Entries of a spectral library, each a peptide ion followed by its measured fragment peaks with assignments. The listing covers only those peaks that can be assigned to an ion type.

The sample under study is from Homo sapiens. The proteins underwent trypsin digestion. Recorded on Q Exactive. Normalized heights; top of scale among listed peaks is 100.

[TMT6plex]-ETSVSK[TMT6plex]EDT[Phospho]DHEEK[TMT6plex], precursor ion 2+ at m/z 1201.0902
230.170	100	tag ion
331.217	11	a(1)
359.212	16	b(1)
376.275	30	y(1)
432.265	3	a(2)
460.260	11	b(2)
487.308	5	y(2)-H2O
505.317	25	y(2)
519.299	3	a(3)
547.291	19	b(3)
616.350	7	y(3)-H2O
618.366	9	a(4)
628.349	4	b(4)-H2O
634.361	16	y(3)
646.360	9	b(4)
733.390	4	b(5)
766.894	5	b(10)-H3PO4++
771.418	63	y(4)
886.445	9	y(5)
969.481	10	y(6)-H3PO4
1062.652	6	a(6)
1084.512	6	y(7)-H3PO4
1090.654	5	b(6)
1152.098	29	prec-H3PO4++
1213.549	7	y(8)-H3PO4
1219.684	5	b(7)
1334.719	14	b(8)
1417.764	5	b(9)-H3PO4
1532.781	15	b(10)-H3PO4
Confidence in the match: high, 99%

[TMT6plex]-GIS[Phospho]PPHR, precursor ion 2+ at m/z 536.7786
110.071	50	imm H
112.087	15	imm R-NH3
158.092	13	y(1)-NH3
175.119	79	y(1)
230.170	84	tag ion
259.196	10	a(1)
287.191	47	b(1)
295.151	6	y(2)-NH3
312.177	7	y(2)
372.280	39	a(2)
392.202	15	y(3)-NH3
400.275	25	b(2)
469.296	100	b(3)-H3PO4
487.789	34	prec-H3PO4++
488.271	9	y(4)-H2O
489.255	16	y(4)-NH3
506.282	78	y(4)
566.349	13	b(4)-H3PO4
575.303	6	y(5)-H3PO4
Confidence in the match: high, 99%